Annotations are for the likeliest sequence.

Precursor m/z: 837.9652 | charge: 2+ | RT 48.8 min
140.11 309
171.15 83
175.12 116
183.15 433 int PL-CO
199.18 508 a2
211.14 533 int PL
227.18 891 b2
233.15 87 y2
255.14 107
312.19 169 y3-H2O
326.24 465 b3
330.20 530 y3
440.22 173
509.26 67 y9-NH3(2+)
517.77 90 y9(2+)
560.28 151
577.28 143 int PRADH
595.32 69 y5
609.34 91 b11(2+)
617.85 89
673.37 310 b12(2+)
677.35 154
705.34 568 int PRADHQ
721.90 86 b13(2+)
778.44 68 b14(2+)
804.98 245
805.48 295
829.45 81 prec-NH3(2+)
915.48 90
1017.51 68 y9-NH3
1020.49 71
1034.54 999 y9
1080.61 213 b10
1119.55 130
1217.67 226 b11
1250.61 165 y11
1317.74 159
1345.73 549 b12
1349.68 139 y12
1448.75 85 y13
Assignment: LLVVTDPRADHQPLT
Confidence: high, 99%
Other candidates: nothing close
Modifications: none; Neutral mass: 1673.916 Da; Specificity: one end was not made by the enzyme; Order taken from the database: T5-D6, P7-D10

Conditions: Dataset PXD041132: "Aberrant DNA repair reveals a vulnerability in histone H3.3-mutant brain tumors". Taxon: Homo sapiens. The sample: strain: U2OS; material: cells (histone gel bands from total extract). Proteolysis: trypsin. Fragmentation: HCD; instrument: Q Exactive HF.